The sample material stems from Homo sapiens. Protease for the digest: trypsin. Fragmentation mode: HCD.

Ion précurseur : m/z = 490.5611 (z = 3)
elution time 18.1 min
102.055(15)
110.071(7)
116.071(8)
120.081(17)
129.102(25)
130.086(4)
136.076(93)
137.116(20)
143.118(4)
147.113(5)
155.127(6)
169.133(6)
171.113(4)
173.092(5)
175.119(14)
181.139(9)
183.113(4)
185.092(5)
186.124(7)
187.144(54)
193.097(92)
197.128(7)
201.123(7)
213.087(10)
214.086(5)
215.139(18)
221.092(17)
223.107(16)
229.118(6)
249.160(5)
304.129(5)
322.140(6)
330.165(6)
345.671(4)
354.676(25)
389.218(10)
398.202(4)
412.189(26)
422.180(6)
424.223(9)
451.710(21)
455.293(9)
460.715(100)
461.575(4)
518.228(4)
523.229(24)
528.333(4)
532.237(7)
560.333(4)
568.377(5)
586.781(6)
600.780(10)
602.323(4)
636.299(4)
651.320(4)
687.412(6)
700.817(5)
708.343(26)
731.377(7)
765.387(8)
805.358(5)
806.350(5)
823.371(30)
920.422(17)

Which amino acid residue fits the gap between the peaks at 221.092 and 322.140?
The spacing comes out at 101.048. That corresponds to threonine (T), residue mass 101.048.

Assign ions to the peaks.
y1 175.119 | y3 422.180 | y4 523.229 | y5 651.320 | y6 708.343 | y6++ 354.676 | y7 823.371 | y7++ 412.189 | y8 920.422 | y8++ 460.715 | y9++ 518.228 | b2 221.092 | b3 322.140 | y6-H2O++ 345.671 | y7-H2O 805.358 | y7-NH3 806.350 | y8-H2O++ 451.710 | b3-H2O 304.129 | b5-H2O 532.237 | a2 193.097 | internal-DP-CO 185.092 | internal-GK 186.124 | internal-TL-CO 187.144 | internal-TL-H2O 197.128 | internal-LD-CO 201.123 | internal-DP 213.087 | internal-TL 215.139 | internal-LD 229.118 | internal-TLD 330.165 | internal-PN(deam)GK 398.202 | immonium Y 136.076

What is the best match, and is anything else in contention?
1. GYTLDPN(deam)GKTC(cam)SR, probability 99%

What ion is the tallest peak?
At m/z 460.715: y8++, corresponding to the last 8 residues (PNGKTCSR), charge 2+.

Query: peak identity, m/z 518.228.
m/z 518.228 is labelled y9++, which refers to the last 9 residues (DPNGKTCSR), charge 2+.